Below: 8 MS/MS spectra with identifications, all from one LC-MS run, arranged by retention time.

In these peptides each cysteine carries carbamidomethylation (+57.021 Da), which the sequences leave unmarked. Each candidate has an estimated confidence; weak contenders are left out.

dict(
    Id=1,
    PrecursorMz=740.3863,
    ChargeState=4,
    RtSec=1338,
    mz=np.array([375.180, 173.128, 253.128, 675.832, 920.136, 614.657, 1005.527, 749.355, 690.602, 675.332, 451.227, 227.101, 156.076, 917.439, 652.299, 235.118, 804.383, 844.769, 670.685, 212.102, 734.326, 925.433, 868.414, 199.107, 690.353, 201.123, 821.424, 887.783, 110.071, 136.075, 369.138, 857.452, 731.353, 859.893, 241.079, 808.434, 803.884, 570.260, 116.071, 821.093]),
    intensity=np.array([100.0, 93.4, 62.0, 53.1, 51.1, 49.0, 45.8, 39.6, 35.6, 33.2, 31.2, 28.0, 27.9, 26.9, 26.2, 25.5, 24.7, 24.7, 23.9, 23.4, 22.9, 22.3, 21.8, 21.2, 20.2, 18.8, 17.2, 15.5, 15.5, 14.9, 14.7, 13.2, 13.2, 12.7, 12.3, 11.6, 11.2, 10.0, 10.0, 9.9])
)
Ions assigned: immonium H at 110.071, y1+ at 156.076, a2+ at 173.128, int(PE-CO) at 199.107, b2+ at 201.123, int(GPG) at 212.102, int(PE) at 227.101, y2-H2O+ at 235.118, y2+ at 253.128, y8++ at 375.180, y7+ at 652.299, y29++++ at 690.353, y29++++ isotope at 690.602, y8+ at 749.355, y26+++ at 821.093, y26+++ isotope at 821.424, y27+++ at 844.769, y28+++ at 887.783, y10+ at 917.439, y29+++ at 920.136
Sequence: SLPEAGPGRTLVSSKPQAHGAPAPPSGSAPH - 0.90

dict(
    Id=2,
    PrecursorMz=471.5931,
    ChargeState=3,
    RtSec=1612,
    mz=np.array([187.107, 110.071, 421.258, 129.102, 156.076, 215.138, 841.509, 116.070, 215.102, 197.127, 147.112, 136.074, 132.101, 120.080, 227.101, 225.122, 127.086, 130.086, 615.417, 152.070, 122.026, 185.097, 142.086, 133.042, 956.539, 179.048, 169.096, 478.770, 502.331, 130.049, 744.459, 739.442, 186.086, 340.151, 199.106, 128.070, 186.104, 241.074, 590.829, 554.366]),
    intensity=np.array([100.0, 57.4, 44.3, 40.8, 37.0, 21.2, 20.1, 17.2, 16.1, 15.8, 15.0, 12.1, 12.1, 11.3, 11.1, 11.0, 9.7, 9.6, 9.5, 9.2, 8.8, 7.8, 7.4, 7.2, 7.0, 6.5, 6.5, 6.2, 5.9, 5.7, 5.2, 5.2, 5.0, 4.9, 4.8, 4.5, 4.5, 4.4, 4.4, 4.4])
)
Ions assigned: y1-H2O+ at 129.102, y1-NH3+ at 130.086, y1+ at 147.112, a2+ at 187.107, int(PE-CO) at 199.106, b2+ at 215.102, int(PE) at 227.101, y7++ at 421.258, y8++ at 478.770, y4+ at 502.331, y10-H2O++ at 590.829, y5+ at 615.417, y6+ at 744.459, y7+ at 841.509, y8+ at 956.539
Sequence: N[Deamidated]VEIDPEIQKVK - 0.99

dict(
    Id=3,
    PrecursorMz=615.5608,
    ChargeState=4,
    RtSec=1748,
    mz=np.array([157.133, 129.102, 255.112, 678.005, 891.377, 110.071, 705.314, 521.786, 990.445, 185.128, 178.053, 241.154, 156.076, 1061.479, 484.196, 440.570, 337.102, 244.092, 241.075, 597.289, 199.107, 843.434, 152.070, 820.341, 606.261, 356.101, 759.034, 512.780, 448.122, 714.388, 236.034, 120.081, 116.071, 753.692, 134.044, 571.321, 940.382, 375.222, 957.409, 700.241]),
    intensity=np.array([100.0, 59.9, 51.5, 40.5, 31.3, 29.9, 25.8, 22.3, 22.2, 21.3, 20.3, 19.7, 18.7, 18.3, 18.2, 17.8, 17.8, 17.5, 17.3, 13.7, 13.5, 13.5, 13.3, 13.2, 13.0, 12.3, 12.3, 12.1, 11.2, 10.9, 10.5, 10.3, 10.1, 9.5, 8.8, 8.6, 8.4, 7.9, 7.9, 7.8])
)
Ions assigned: immonium F at 120.081, y1+ at 134.044, a2+ at 157.133, b2+ at 185.128, y18+++ at 678.005, y6+ at 705.314, int(PRLFAE) at 714.388, y20+++ at 759.034, y7+ at 820.341, y8+ at 891.377, y9+ at 990.445, y10+ at 1061.479
Sequence: AIQDPRLFAEEKAVADTRDQAD - 0.90

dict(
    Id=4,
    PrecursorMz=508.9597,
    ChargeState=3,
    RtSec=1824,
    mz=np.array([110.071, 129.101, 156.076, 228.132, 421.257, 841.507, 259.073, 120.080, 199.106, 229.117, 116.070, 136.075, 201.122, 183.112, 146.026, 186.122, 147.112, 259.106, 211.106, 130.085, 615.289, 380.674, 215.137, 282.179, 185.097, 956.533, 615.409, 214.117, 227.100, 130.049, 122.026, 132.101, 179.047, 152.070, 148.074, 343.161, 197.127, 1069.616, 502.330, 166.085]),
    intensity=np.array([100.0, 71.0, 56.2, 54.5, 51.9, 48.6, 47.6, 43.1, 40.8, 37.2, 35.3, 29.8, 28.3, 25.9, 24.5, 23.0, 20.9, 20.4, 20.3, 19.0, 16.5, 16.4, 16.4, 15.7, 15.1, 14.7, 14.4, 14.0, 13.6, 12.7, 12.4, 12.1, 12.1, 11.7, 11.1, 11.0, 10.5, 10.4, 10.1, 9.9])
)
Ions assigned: y1-H2O+ at 129.101, y1-NH3+ at 130.085, y1+ at 147.112, b2-NH3+ at 211.106, b2+ at 228.132, y7++ at 421.257, y4+ at 502.330, y5+ at 615.409, y7+ at 841.507, y8+ at 956.533, y9+ at 1069.616
Sequence: LNVEIDPEIQKVK - 0.99

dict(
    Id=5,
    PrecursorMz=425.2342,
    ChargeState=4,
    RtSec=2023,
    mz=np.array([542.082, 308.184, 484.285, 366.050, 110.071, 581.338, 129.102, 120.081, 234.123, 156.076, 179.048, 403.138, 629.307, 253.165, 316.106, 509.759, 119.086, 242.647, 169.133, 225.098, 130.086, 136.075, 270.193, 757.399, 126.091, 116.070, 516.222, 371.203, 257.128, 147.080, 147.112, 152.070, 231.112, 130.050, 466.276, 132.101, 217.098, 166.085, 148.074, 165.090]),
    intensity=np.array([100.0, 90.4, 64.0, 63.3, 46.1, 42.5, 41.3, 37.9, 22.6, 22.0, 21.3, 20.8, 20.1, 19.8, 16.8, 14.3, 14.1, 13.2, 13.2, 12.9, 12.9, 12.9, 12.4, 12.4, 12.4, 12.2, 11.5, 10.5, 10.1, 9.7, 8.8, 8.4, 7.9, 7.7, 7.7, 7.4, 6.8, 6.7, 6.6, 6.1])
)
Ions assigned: immonium H at 110.071, immonium F at 120.081, y1+ at 179.048, int(SH) at 225.098, b4++ at 242.647, b2-NH3+ at 253.165, b2+ at 270.193, y2+ at 316.106, int(RVD) at 371.203, y3+ at 403.138, b4-H2O+ at 466.276, b4+ at 484.285, y8++ at 509.759, y4+ at 516.222, b5+ at 581.338, y5+ at 629.307, y6+ at 757.399
Sequence: LRVDPVNFKLLSHC - 0.99

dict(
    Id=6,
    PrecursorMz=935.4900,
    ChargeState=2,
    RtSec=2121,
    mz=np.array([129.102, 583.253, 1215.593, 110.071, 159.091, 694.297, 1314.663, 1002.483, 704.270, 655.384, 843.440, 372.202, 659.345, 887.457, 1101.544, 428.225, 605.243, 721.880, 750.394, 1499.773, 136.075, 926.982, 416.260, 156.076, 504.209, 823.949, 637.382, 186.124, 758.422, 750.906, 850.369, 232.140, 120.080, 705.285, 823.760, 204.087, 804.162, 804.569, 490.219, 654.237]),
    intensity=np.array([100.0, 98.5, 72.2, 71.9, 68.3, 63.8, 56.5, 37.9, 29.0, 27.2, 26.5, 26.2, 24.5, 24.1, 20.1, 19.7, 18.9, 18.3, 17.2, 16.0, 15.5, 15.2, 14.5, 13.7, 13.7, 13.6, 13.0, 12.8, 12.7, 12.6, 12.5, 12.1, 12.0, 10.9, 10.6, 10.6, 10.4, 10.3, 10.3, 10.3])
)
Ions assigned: immonium W at 159.091, int(GK) at 186.124, y2+ at 232.140, int(WGK) at 372.202, y4+ at 416.260, b4+ at 428.225, b6-H2O+ at 637.382, b6+ at 655.384, y7+ at 659.345, y14++ at 721.880, y15++ at 750.394, y8+ at 758.422, y16++ at 843.440, y9+ at 887.457, precursor-NH3++ at 926.982, y10+ at 1002.483, y11+ at 1101.544, y12+ at 1215.593, y13+ at 1314.663, y15+ at 1499.773
Sequence: ALWGKVNVDEVGGEALGR - 0.90

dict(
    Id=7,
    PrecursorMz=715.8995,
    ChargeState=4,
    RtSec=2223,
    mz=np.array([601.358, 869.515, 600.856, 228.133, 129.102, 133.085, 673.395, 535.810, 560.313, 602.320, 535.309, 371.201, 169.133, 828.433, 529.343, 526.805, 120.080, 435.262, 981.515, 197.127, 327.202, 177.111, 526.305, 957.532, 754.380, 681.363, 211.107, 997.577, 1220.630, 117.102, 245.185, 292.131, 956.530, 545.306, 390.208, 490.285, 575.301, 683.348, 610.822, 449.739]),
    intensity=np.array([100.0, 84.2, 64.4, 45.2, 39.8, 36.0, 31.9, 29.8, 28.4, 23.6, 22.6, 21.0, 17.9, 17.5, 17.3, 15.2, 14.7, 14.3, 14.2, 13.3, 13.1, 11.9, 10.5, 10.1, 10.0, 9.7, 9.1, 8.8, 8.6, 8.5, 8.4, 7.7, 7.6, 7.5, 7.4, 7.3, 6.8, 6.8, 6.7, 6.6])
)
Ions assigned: immonium F at 120.080, b2-NH3+ at 211.107, b2+ at 228.133, b3+ at 327.202, y3+ at 390.208, y8++ at 435.262, y9-H2O++ at 490.285, b5+ at 545.306, y5+ at 560.313, y6+ at 673.395, y8+ at 869.515, y9+ at 997.577
Sequence: VQVFAPANALPARSEAAAVQPVIGISQR - 0.90

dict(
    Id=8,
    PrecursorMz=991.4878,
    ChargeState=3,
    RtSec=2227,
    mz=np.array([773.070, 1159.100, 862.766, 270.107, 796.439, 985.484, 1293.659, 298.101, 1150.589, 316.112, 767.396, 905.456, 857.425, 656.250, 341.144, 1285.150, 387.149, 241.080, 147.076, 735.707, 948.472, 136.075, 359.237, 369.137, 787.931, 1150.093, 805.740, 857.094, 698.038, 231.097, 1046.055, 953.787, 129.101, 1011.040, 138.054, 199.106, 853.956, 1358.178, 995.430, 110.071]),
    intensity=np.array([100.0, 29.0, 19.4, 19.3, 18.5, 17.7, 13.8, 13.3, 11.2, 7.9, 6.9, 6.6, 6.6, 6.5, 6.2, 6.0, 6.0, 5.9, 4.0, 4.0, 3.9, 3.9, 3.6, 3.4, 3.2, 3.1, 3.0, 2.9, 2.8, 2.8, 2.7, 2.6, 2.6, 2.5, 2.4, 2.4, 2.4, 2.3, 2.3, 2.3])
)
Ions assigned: immonium H at 110.071, a2+ at 231.097, b2-H2O+ at 241.080, int(PGD) at 270.107, b3-H2O+ at 298.101, b3+ at 316.112, int(APGD) at 341.144, y3+ at 359.237, b4-H2O+ at 369.137, b4+ at 387.149, b7+ at 656.250, y13-NH3++ at 787.931, y13++ at 796.439, y14++ at 853.956, y25+++ at 905.456, y26+++ at 948.472, precursor-H2O+++ at 985.484, y18++ at 1046.055, y20-H2O++ at 1150.093, y20-NH3++ at 1150.589, y20++ at 1159.100, y23-NH3++ at 1285.150, y23++ at 1293.659
Sequence: EEGAPGDPEAALEDNLARIRENHERAL - 0.90

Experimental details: Origin (species): Homo sapiens. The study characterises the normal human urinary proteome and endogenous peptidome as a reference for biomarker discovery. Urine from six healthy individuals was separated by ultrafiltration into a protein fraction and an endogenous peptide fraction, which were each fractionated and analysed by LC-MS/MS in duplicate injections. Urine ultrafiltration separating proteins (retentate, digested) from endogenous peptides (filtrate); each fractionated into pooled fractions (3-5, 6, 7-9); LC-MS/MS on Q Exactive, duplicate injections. Experimental condition: material: urine; clinical group: healthy; extract: endogenous peptide fraction (ultrafiltrate); fraction: fraction 7-9; method: LC-MS/MS, Q Exactive. The fragments were produced by HCD.